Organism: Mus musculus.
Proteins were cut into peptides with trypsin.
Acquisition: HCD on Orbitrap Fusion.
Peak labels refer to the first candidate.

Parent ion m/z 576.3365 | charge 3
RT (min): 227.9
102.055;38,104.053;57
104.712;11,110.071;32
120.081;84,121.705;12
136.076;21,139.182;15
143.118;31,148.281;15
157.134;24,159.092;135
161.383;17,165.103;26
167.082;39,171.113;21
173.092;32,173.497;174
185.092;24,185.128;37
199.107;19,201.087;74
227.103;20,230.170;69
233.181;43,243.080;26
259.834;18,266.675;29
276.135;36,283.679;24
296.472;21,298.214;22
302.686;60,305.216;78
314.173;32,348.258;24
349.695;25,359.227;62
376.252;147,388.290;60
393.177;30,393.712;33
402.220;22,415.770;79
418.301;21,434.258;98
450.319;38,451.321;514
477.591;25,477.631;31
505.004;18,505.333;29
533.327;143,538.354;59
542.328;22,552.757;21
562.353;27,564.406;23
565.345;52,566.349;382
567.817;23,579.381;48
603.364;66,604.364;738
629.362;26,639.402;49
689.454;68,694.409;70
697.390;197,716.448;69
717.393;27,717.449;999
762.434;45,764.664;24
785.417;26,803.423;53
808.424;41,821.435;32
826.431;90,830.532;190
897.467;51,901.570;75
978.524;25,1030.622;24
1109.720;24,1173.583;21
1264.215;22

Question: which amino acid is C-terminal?
Lysine, symbol K.

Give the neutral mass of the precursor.
1725.988 Da, calculated as (m/z − 1.00728) × 3.

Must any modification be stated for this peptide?
Yes. What should be reported: a TMTpro tag on the N-terminus and a TMTpro tag on K10.

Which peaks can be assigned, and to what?
102.055 is E immonium, 104.053 is M immonium, 143.118 is internal VA-CO, 157.134 is internal AL-CO, 171.113 is internal VA, 173.092 is internal AE-CO, 185.128 is internal AL, 201.087 is internal AE, 283.679 is y2 2+, 298.214 is internal ALL, 305.216 is tag ion, 314.173 is internal LAE, 434.258 is b1, 451.321 is y1, 505.333 is a2, 533.327 is b2, 566.349 is y2, 604.364 is b3, 689.454 is a4, 697.390 is y3, 717.449 is b4, 808.424 is y4-H2O, 826.431 is y4, 830.532 is b5, 897.467 is y5, 901.570 is b6, 1030.622 is b7

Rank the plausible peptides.
#1 (+304.21)-EVALLAEMDK(+304.21) [99%]

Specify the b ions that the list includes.
b1, b2, b3, b4, b5, b6 and b7.

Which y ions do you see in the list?
y1, y2, y3, y4 and y5.